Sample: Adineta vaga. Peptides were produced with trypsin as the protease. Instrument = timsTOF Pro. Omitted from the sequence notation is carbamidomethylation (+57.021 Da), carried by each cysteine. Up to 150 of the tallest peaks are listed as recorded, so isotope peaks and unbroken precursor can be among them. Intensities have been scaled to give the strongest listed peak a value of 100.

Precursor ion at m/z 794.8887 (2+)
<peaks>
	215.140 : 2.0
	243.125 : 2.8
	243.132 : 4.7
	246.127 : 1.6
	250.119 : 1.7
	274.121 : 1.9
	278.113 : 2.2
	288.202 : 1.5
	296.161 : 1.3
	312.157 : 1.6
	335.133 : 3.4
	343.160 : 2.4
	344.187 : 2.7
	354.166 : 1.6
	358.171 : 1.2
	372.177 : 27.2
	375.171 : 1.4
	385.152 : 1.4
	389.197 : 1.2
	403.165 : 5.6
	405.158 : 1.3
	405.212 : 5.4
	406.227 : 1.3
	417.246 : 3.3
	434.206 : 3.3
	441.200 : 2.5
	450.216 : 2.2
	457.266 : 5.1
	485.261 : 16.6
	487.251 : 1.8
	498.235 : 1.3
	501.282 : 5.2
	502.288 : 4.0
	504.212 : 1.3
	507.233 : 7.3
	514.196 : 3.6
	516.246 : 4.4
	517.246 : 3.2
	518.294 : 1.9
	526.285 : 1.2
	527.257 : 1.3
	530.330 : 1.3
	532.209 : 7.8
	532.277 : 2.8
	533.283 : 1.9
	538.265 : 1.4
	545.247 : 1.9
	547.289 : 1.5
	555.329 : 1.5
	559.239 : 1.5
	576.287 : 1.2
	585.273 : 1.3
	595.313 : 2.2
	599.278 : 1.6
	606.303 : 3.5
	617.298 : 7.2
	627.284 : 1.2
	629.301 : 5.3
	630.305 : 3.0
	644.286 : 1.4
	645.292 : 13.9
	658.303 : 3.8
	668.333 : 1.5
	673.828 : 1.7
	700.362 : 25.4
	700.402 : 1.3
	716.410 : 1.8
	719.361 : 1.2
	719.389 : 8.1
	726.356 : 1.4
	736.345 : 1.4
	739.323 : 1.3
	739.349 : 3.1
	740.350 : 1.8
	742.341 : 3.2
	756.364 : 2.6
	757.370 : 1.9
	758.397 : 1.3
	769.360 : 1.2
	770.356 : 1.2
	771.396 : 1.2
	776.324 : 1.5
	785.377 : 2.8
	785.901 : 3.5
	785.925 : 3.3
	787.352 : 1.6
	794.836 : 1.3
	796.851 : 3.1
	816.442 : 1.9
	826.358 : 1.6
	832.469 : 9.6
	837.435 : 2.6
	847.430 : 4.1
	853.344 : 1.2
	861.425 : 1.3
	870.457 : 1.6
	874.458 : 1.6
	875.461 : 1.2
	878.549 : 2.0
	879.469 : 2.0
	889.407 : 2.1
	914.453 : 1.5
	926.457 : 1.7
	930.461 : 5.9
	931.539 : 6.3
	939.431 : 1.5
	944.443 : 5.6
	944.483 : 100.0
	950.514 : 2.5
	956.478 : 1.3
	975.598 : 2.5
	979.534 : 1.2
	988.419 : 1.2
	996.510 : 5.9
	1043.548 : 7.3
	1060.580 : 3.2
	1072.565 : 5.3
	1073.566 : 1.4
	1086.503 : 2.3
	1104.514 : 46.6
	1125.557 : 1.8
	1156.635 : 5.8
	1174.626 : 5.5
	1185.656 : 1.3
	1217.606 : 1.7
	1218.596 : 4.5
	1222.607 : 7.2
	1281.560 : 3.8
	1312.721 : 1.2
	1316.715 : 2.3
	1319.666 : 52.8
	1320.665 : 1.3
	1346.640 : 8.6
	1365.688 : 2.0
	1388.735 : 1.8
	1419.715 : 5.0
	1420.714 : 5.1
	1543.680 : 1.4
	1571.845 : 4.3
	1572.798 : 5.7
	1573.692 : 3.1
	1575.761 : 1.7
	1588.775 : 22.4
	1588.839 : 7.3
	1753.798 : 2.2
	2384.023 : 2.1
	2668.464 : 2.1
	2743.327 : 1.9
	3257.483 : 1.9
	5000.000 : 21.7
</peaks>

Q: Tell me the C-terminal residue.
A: Arginine (R)

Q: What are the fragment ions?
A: 215.140 (a2+); 243.132 (b2+); 246.127 (int LC-CO); 274.121 (int LC); 288.202 (y2+); 354.166 (b3-H2O+); 372.177 (b3+); 385.152 (int ELC-H2O); 403.165 (int ELC); 405.158 (int CPF); 417.246 (y3+); 457.266 (a4+); 485.261 (b4+); 532.209 (int EELC); 532.277 (y4+); 533.283 (y4+ isotope); 617.298 (a5+); 627.284 (b5-H2O+); 645.292 (b5+); 673.828 (y11++); 700.362 (y6+); 742.341 (b6+); 847.430 (y7+); 889.407 (b7+); 944.483 (y8+); 1086.503 (y9-H2O+); 1104.514 (y9+); 1217.606 (y10+); 1346.640 (y11+); 1588.775 (precursor+)

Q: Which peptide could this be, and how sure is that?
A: LEELCPFPADELR
Estimated confidence: confident
Another precursor seems to contribute: VSDINEVILVGGMSR (2+, m/z 794.92): 450.216 (y4+); 507.233 (y5+); 606.303 (y6+); 658.303 (b6+); 719.389 (y7+); 757.370 (b7+); 832.469 (y8+); 870.457 (b8+); 931.539 (y9+); 1060.580 (y10+); 1174.626 (y11+)